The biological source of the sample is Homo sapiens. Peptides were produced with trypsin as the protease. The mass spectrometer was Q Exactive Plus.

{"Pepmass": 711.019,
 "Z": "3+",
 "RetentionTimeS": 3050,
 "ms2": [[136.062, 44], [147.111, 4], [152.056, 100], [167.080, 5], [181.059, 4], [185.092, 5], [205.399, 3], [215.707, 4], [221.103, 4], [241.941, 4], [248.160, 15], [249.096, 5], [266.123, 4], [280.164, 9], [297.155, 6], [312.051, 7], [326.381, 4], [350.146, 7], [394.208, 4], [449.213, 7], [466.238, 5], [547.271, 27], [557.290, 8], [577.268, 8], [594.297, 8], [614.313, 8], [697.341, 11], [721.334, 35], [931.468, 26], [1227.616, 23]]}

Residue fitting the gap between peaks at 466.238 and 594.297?
The distance between the peaks is 128.059, which fits the residue mass of glutamine (Q), 128.059.

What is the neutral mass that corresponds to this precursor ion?
Subtract 1.00728 from the m/z and multiply the result by 3: 2130.035 Da.

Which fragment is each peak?
y1 (147.111), int(SP-H2O) (167.080), int(SP) (185.092), y2 (248.160), b2-NH3 (249.096), b2 (266.123), b3-NH3 (350.146), b4-NH3 (449.213), b4 (466.238), y5 (547.271), y11-H3PO4(2+) (557.290), b5-NH3 (577.268), b5 (594.297), y13-H3PO4(2+) (614.313), b13-NH3(2+) (697.341), y7 (721.334), y9 (931.468), y13-H3PO4 (1227.616)

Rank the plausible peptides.
QHTVQLVGGLS[Phospho]PLSSPSDTK
Certainty: confident, 99%

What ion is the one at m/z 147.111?
The signal at m/z 147.111 corresponds to y1, namely the last residue (K), charge 1+.

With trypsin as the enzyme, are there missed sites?
No missed sites.

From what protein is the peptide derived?
Apoptotic chromatin condensation inducer in the nucleus (ACIN1, Q9UKV3), residues 468 to 487.

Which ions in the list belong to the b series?
b2, b4 and b5.